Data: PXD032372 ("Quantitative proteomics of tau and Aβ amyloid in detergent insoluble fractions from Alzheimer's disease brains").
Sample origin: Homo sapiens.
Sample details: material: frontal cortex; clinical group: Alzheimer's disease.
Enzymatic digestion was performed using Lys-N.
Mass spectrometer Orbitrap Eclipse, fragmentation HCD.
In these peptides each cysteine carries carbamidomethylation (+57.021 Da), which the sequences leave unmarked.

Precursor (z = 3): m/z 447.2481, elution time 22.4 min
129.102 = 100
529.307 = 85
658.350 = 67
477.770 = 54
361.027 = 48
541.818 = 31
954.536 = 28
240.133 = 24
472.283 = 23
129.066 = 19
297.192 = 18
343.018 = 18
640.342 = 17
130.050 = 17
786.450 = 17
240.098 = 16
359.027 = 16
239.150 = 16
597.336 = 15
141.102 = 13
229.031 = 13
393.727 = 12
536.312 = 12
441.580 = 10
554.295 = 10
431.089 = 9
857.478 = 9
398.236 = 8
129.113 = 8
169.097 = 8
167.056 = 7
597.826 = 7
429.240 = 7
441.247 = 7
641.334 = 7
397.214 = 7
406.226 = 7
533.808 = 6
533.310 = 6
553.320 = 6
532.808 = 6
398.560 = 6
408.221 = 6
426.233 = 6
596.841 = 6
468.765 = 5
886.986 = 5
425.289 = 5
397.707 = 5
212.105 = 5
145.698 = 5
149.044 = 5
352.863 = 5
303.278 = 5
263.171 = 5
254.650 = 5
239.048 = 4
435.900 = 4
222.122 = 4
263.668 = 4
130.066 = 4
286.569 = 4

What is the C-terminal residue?
The residue is serine (S).

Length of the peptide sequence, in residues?
12 amino acid residues.

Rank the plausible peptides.
(+42.01)-SQKPAKEGPRLS - 99%

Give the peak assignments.
m/z 529.307: y5
m/z 658.350: y6
m/z 477.770: y9²⁺
m/z 541.818: y10²⁺
m/z 954.536: y9
m/z 472.283: y4
m/z 297.192: KPA internal
m/z 640.342: y6-H2O
m/z 130.050: b1
m/z 786.450: y7
m/z 240.098: b2-H2O
m/z 597.336: y11-NH3²⁺
m/z 141.102: PA-CO internal
m/z 393.727: y7²⁺
m/z 441.580: precursor-NH3³⁺
m/z 554.295: b5
m/z 857.478: y8
m/z 129.113: imm R
m/z 169.097: PA internal
m/z 429.240: y8²⁺
m/z 441.247: precursor-H2O³⁺
m/z 641.334: y6-NH3
m/z 397.214: b7-H2O²⁺
m/z 406.226: b7²⁺
m/z 533.808: y10-NH3²⁺ 13C
m/z 533.310: y10-NH3²⁺
m/z 532.808: y10-H2O²⁺
m/z 426.233: PAKE internal
m/z 596.841: y11-H2O²⁺
m/z 468.765: y9-H2O²⁺
m/z 425.289: KPAK internal
m/z 397.707: b7-NH3²⁺